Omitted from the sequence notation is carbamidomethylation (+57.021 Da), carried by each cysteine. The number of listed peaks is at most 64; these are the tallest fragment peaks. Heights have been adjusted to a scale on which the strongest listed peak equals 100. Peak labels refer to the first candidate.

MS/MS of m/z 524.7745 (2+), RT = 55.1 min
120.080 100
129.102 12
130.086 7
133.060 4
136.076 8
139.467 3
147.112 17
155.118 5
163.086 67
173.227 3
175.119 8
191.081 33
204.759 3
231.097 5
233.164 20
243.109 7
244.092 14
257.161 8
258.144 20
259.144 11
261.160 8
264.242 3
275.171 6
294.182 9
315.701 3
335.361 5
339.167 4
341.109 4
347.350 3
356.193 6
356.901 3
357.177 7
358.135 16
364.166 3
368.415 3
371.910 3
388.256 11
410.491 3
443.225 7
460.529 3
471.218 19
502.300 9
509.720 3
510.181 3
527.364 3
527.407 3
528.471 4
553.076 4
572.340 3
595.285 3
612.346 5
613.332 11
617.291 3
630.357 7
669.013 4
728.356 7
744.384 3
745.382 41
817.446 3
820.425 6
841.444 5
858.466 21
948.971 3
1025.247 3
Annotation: 147.112 y1, 275.171 y2, 388.256 y3, 502.300 y4, 630.357 y5, 745.382 y6, 858.466 y7, 191.081 b1, 129.102 y1-H2O, 130.086 y1-NH3, 257.161 y2-H2O, 258.144 y2-NH3, 613.332 y5-NH3, 728.356 y6-NH3, 841.444 y7-NH3, 163.086 a1, 243.109 internal-QN, 244.092 internal-DQ, 356.193 internal-QNL, 357.177 internal-LDQ, 358.135 internal-DQN, 471.218 internal-LDQN, 120.080 imm(F)
Top candidate: [Carbamyl]-FLDQNLQK
How sure: high, 99%
Molecular formula: C46H73N13O15
Calculated monoisotopic mass: 1047.5349 Da
Explained intensity: 70%
Cleavages seen: 7 of 7
Stretches of unproven order: none

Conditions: The biological material was derived from Homo sapiens. The sample: clinical group: histologically normal; time: adult; material: esophagus; extract: basic reversed-phase peptide fractionation; method: basic reversed-phase fractionation, LTQ Orbitrap Elite; fraction: 09. The digesting enzyme was trypsin. The fragmentation method was HCD.